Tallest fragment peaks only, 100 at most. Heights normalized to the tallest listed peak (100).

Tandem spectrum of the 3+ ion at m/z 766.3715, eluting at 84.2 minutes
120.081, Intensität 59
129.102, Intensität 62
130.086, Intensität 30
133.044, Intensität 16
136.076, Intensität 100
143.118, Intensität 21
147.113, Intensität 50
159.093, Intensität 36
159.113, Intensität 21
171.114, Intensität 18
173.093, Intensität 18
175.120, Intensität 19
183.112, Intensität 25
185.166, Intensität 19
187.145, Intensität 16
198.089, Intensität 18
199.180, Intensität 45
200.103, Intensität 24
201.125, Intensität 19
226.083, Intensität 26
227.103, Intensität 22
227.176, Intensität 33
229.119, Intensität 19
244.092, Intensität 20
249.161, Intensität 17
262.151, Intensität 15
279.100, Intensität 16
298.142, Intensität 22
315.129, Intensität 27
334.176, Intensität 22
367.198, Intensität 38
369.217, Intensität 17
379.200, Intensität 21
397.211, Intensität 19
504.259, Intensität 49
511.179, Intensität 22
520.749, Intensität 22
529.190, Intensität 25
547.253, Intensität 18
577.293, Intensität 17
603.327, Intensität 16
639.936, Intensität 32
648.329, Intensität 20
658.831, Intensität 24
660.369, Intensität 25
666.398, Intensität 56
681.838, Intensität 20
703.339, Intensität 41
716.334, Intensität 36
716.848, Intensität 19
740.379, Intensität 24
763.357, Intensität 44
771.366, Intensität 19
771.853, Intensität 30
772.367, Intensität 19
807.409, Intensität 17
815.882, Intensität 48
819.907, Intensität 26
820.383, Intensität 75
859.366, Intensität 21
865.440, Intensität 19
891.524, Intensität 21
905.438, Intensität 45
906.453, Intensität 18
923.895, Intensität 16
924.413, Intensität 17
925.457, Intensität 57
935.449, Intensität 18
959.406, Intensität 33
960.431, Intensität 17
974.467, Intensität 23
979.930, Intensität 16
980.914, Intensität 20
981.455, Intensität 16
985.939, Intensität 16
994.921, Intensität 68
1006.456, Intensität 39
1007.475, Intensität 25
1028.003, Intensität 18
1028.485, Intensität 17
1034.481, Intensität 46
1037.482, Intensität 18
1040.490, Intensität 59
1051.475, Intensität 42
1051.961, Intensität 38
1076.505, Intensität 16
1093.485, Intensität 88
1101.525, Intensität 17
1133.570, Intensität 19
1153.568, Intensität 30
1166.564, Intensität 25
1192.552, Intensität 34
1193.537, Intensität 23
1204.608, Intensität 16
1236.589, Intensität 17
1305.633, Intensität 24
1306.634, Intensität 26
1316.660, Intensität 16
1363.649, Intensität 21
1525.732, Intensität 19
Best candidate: QNSTDIIYGLVSWGDQC[+57.0215]GRK 99%
Mods: carbamidomethylation on C17
Formula: C98H153N29O33S
Calculated mass: 2296.0906 Da
Bond coverage: 12 of 19
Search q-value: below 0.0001
Residues the ladder does not order: Q1-N2, S3-I6, Q16-R19
Labelled peaks: 129.102 [y1-H2O], 130.086 [y1-NH3], 133.044 [C(cam) immonium], 136.076 [Y immonium], 147.113 [y1], 159.093 [W immonium], 226.083 [b2-NH3], 334.176 [int IYG], 529.190 [b5-NH3], 547.253 [y9++], 648.329 [y5], 681.838 [y12++], 763.357 [y6], 819.907 [y14++], 820.383 [y7], 925.457 [y16-NH3++], 935.449 [b8], 974.467 [b9-H2O], 1006.456 [y8], 1028.003 [y18++], 1076.505 [y19-NH3++], 1093.485 [y9], 1192.552 [y10], 1204.608 [b11], 1305.633 [y11], 1306.634 [y11 iso1], 1525.732 [y13]

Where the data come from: Sample organism: Dicentrarchus labrax. Sample conditions: material: blood serum. Digestion protease: trypsin. Mass spectrometer: Orbitrap Exploris 480.